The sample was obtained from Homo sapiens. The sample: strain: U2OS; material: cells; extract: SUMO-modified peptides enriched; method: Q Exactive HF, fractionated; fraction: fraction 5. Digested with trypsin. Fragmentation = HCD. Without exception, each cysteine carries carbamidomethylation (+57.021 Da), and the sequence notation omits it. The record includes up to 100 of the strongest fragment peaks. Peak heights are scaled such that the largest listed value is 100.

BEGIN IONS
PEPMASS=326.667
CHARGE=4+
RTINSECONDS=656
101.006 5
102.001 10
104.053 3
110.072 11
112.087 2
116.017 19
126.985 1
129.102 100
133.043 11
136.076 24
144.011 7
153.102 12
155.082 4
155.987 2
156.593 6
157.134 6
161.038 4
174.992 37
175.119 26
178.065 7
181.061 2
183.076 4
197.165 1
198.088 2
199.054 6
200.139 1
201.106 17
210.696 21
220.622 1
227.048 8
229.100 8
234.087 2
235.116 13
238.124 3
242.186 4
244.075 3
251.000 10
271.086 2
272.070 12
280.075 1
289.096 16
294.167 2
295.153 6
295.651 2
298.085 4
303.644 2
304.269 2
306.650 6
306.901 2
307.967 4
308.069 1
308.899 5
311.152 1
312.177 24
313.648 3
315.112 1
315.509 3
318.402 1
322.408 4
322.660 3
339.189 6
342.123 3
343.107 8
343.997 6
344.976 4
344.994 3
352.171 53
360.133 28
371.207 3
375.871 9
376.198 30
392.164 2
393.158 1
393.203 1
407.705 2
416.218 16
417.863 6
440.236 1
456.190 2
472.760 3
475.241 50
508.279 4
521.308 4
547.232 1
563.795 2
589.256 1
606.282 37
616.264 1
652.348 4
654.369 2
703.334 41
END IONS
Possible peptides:
1) CQALKPMYHR - confident
Explained intensity: 55% | Protein match: Forkhead box protein F2 (FOXF2, Q12947) | Protein positions: 200-209 | Protein's organism: Homo sapiens
Explained peaks: 352.17 [y5^2]; 475.24 [y3]; 703.33 [y5]; 606.28 [y4]; 360.13 [b3]; 175.12 [y1]; 312.18 [y2]; 136.08 [Imm-Y]; 201.11 [PM-CO internal]; 289.10 [b2]; 416.22 [y6^2]; 235.12 [y5^3]; 272.07 [b2-NH3]; 110.07 [Imm-H]; 133.04 [a1]; 343.11 [b3-NH3]; 229.10 [PM internal]; 339.19 [y8^3]; 295.15 [y2-NH3]; 156.59 [y2^2]; 242.19 [LK internal]; 322.41 [p-NH3^4]; 508.28 [y8^2]; 238.12 [y3^2]; 322.66 [p-NH3^4 13C]; 315.51 [y7^3]; 342.12 [b3-H2O]; 104.05 [Imm-M]; 472.76 [y7^2]; 303.64 [y4^2]; 407.71 [y6-NH3^2]; 563.80 [y9-NH3^2]; 294.17 [y2-H2O]; 112.09 [Imm-R-NH3]; 456.19 [b4-NH3]; 271.09 [b2-H2O]; 392.16 [PMY internal]; 589.26 [y4-NH3]